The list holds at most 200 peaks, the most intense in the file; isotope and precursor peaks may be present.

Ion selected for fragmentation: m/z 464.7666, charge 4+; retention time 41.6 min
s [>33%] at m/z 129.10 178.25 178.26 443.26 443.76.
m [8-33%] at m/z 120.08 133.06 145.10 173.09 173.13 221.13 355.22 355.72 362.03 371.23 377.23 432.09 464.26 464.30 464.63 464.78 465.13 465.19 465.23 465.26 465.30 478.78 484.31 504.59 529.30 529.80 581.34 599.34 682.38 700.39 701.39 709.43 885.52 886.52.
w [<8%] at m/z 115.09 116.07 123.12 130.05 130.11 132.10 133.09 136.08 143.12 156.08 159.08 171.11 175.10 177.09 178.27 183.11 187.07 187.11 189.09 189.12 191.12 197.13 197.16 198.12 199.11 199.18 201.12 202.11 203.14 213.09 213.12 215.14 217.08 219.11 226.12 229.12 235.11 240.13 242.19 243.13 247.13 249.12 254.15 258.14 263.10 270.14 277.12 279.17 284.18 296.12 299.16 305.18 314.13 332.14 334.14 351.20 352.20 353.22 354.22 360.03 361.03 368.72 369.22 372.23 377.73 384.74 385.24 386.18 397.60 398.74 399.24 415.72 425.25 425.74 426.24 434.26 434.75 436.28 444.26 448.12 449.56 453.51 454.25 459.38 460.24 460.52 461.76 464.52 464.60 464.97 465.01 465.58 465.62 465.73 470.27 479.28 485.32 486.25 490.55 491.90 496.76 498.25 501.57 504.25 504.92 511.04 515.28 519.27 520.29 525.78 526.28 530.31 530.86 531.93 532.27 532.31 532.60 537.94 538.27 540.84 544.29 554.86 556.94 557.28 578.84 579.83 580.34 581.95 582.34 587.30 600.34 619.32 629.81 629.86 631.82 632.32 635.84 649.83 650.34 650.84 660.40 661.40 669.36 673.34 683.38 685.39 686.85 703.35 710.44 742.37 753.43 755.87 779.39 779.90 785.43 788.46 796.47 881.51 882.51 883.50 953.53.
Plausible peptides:
1. KELLDTVTAPQKNLKSA	99%
Formula: C81H142N22O27; Calculated mass: 1855.0415 Da; Backbone bonds with an ion: 13 of 16; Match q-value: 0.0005; Source protein: Pigment epithelium-derived factor (SERPINF1, P36955); Species: Homo sapiens; Observed mass: 1855.037 Da; Order not fixed by the main ion series: K1-E2, N13-L14, S16-A17
Identified fragments: [(159.08, "y(2)-18"), (177.09, "y(2)"), (201.12, "y(4)-17(2+)"), (240.13, "b(2)-18"), (258.14, "b(2)"), (270.14, "TAP internal"), (305.18, "y(3)"), (353.22, "b(3)-18"), (354.22, "PQK internal"), (371.23, "b(3)"), (372.23, "b(3) M+1"), (425.25, "APQK internal"), (434.26, "y(8)-18(2+)"), (434.75, "y(8)-18(2+) M+1"), (443.26, "y(8)(2+)"), (443.76, "y(8)(2+) M+1"), (444.26, "y(8)(2+) M+2"), (470.27, "y(9)-17(2+)"), (478.78, "y(9)(2+)"), (479.28, "y(9)(2+) M+1"), (484.31, "b(4)"), (485.32, "b(4) M+1"), (515.28, "y(5)-17"), (520.29, "y(10)-18(2+)"), (529.30, "y(10)(2+)"), (529.80, "y(10)(2+) M+1"), (530.31, "y(10)(2+) M+2"), (532.31, "y(5)"), (578.84, "y(11)(2+)"), (581.34, "PQKNL internal"), (582.34, "PQKNL internal M+1"), (599.34, "b(5)"), (600.34, "b(5) M+1"), (660.40, "y(6)"), (661.40, "y(6) M+1"), (682.38, "b(6)-18"), (700.39, "b(6)"), (701.39, "b(6) M+1"), (709.43, "PQKNLK internal"), (710.44, "PQKNLK internal M+1"), (788.46, "y(7)"), (885.52, "y(8)"), (886.52, "y(8) M+1"), (953.53, "b(9)-18")]

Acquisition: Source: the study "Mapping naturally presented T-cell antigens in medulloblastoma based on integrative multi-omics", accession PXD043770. The sample derives from Homo sapiens. Sample details: material: brain tumor tissue; clinical group: medulloblastoma; extract: HLA class II immunoprecipitation (Tü39 and L243). Data were acquired on peptides that had not been treated with a protease. Mass spectrometer Orbitrap Fusion Lumos, fragmentation HCD.